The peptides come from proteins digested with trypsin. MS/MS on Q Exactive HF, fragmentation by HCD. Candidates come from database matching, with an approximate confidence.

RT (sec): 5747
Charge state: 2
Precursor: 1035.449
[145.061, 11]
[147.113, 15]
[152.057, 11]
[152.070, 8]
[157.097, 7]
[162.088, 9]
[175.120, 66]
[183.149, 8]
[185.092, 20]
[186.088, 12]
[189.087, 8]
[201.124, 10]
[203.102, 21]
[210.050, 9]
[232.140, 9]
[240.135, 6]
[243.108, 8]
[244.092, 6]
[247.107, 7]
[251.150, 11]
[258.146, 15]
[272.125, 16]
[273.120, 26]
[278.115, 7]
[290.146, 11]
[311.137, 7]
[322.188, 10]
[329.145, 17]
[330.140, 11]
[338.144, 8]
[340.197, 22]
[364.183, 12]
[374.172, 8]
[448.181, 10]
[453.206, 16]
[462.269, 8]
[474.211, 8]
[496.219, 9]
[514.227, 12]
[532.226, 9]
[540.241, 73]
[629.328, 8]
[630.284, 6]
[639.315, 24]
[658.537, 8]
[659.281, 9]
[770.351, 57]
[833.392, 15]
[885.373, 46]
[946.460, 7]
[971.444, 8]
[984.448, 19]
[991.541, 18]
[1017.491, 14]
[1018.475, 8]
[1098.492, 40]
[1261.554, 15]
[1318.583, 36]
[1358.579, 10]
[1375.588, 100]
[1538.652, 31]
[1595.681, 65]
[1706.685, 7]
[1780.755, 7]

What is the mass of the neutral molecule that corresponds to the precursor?
The m/z less the proton mass (1.00728), all multiplied by 2, is 2068.883 Da.

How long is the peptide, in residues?
A total of 19 residues.

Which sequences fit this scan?
* TTSGQGYGGYNVDMVSYDR, confident

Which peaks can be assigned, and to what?
145.06 -> internal SG, 175.12 -> y1, 185.09 -> b2-H2O, 186.09 -> internal GQ, 189.09 -> internal TS, 203.10 -> b2, 243.11 -> internal GQG, 272.13 -> b3-H2O, 273.12 -> y2-NH3, 278.12 -> internal YN, 290.15 -> y2, 329.15 -> b4-H2O, 330.14 -> internal SGQG, 453.21 -> y3, 514.23 -> b6-H2O, 532.23 -> b6, 540.24 -> y4, 639.32 -> y5, 770.35 -> y6, 885.37 -> y7, 984.45 -> y8, 1098.49 -> y9, 1261.55 -> y10, 1318.58 -> y11, 1358.58 -> y12-NH3, 1375.59 -> y12, 1538.65 -> y13, 1595.68 -> y14, 1706.69 -> y15-NH3, 1780.76 -> b17

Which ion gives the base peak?
The peak at m/z 1375.588 is the ion y12, which here means the last 12 residues (GGYNVDMVSYDR), charge 1+.